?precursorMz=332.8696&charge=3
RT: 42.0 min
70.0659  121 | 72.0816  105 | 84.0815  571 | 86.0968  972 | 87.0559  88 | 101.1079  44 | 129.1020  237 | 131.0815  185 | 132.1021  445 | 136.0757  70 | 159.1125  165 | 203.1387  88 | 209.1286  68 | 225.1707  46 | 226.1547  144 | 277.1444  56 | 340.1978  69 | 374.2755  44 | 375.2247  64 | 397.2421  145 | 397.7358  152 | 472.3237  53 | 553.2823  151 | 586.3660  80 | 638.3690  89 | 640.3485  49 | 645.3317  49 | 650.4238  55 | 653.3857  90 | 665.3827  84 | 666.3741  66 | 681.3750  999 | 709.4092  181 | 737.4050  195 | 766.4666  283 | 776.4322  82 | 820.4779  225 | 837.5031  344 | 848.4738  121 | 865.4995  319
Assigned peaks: 70.0659 is immonium P, 84.0815 is immonium K-NH3, 86.0968 is immonium L/I, 87.0559 is immonium N, 101.1079 is a1, 132.1021 is y1, 203.1387 is y2, 209.1286 is b2-NH3, 226.1547 is b2, 340.1978 is b3, 397.7358 is b7²⁺, 472.3237 is y4, 553.2823 is internal-PNANR, 586.3660 is y5, 653.3857 is a6, 681.3750 is b6, 837.5031 is a8, 848.4738 is b8-NH3, 865.4995 is b8
Match: KPNANRIAL [99%]
Modifications: none
Theoretical neutral mass: 995.5876 Da
Error: -0.6 ppm
Explained intensity: 67%
Cleavages seen: 7 of 8
From protein: Galectin-3 (LGALS3, P17931)
Species: Homo sapiens
Stretches of unproven order: K1-P2

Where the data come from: Origin (species): Homo sapiens. Recorded for this sample: extract: MHC class I immunoprecipitated peptides. Peptides analyzed as is, no protease digest. The experiment used orbitrap as its mass spectrometer.